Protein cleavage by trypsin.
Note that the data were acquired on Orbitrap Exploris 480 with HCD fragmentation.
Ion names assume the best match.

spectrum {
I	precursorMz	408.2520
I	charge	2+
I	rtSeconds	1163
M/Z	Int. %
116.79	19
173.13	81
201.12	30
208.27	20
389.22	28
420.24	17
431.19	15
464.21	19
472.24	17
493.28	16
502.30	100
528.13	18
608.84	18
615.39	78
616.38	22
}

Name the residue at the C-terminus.
R = arginine.

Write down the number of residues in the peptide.
7 amino acid residues.

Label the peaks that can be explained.
173.13	a2
201.12	b2
389.22	y3
502.30	y4
615.39	y5

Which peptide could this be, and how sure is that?
SLILVDR, firm

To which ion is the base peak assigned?
m/z 502.30 = y4; the last 4 residues (LVDR), charge 1+.

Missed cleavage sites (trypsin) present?
No missed cleavages.